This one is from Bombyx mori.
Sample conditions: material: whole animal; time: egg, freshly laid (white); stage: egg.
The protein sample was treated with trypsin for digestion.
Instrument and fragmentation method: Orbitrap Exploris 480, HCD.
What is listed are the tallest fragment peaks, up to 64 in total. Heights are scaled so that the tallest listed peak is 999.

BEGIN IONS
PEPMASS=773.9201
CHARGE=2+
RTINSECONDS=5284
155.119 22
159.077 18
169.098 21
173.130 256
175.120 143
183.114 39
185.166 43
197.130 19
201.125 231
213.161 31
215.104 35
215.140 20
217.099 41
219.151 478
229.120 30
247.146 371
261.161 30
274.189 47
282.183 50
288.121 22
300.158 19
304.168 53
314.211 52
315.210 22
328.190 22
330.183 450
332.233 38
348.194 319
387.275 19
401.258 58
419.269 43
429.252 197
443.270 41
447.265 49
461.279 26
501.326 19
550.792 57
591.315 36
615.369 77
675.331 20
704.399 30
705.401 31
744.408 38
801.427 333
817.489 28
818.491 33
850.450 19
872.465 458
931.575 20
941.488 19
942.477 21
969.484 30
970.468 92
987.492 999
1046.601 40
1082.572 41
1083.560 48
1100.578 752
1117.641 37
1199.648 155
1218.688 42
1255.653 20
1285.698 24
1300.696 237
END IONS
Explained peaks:
m/z 173.130: int VT-CO
m/z 175.120: y1+
m/z 183.114: int VT-H2O
m/z 185.166: int VL-CO
m/z 201.125: int VT
m/z 213.161: int VL
m/z 219.151: a2+
m/z 229.120: int LN[Deamidated]
m/z 247.146: b2+
m/z 274.189: y2+
m/z 300.158: int LN[Deamidated]A
m/z 314.211: int TVL
m/z 328.190: int VLN[Deamidated]
m/z 330.183: b3-H2O+
m/z 348.194: b3+
m/z 387.275: y3+
m/z 419.269: a4+
m/z 429.252: b4-H2O+
m/z 447.265: b4+
m/z 550.792: y10++
m/z 591.315: y11-H2O++
m/z 744.408: y6+
m/z 801.427: y7+
m/z 872.465: y8+
m/z 969.484: y9-H2O+
m/z 970.468: y9-NH3+
m/z 987.492: y9+
m/z 1082.572: y10-H2O+
m/z 1083.560: y10-NH3+
m/z 1100.578: y10+
m/z 1199.648: y11+
m/z 1300.696: y12+
Peptide call: FVTVLN[Deamidated]AGENNIVR 99%
Modified residues: deamidation on N6 | Molecular formula: C68H111N19O22 | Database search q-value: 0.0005